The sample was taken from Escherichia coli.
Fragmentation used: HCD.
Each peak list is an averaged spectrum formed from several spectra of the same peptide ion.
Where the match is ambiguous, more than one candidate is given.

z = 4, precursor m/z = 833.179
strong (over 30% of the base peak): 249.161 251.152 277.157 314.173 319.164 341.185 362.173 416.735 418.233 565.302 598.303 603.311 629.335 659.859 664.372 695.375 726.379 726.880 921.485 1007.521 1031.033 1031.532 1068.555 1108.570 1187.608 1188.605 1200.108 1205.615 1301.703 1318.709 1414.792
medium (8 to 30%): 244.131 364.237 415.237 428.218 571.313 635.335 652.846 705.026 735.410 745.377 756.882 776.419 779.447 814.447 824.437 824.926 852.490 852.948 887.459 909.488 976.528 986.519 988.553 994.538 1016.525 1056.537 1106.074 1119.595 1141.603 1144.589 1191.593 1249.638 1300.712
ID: IKHTAIDGGTFQNEITDRNVMGVPAVFVN(+0.98)GK (prob. 0.99)
Mods: deamidation on N29
Chemical formula: C146H233N41O46S
Share of listed intensity explained: 39%
Bond coverage: 16 of 30
Protein's organism: Escherichia coli
Order taken from the database: I1-D7, G8-T10, N13-E14, T16-N19, N29-K31
Identified fragments: 319.16 y3, 418.23 y4, 565.30 y5, 664.37 y6, 735.41 y7, 416.74 y8++, 988.55 y10, 1119.60 y11, 852.95 y16++, 909.49 y17++, 1031.03 y19++, 779.45 b7, 994.54 b10, 1141.60 b11, 571.31 b11++, 635.34 b12++, 756.88 b14++, 1056.54 b19++, 1106.07 b20++, 1200.11 b22++, 1249.64 b23++, 976.53 b10-H2O, 1191.59 b22-NH3++, 362.17 int. FVN(+0.98), 415.24 int. PAVF, 629.34 int. PAVFVN(+0.98), 1031.53 y19++ iso1